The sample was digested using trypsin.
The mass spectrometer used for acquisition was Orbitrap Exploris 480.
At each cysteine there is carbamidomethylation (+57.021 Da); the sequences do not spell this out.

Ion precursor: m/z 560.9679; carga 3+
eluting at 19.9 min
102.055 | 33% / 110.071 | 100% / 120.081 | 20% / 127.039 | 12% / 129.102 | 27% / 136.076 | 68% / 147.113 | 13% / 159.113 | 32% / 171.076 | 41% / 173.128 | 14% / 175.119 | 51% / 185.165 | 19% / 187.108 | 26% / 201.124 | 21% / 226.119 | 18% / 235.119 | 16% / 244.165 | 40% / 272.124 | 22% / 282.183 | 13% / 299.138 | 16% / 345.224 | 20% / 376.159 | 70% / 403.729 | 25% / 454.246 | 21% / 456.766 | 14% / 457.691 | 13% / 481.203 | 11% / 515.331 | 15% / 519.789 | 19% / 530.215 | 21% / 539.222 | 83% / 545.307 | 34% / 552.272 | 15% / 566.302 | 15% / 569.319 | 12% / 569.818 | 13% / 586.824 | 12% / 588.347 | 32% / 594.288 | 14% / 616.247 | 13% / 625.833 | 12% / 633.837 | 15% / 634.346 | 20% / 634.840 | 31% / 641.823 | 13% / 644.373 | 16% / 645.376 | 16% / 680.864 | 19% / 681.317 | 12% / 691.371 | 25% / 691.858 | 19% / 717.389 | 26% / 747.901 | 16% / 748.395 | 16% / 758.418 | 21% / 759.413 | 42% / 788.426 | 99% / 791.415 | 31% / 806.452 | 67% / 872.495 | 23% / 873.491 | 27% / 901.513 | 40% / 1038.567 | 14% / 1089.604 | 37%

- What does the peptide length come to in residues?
  Residue count: 16.

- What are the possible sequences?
  VSLVEDHIAEGSVAVR (99%)

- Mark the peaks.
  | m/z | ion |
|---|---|
| 102.055 | immonium E |
| 110.071 | immonium H |
| 159.113 | a2 |
| 175.119 | y1 |
| 187.108 | b2 |
| 282.183 | b3-H2O |
| 345.224 | y3 |
| 481.203 | internal VEDH |
| 519.789 | y10(2+) |
| 588.347 | y6 |
| 641.823 | y12(2+) |
| 717.389 | y7 |
| 747.901 | y14(2+) |
| 788.426 | y8 |
| 791.415 | y15(2+) |
| 901.513 | y9 |
| 1038.567 | y10 |

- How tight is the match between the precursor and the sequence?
  The m/z should be 560.9687 in theory, so the error is -1.4 ppm.

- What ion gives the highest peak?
  That peak, m/z 110.071, is immonium H: the immonium ion of histidine.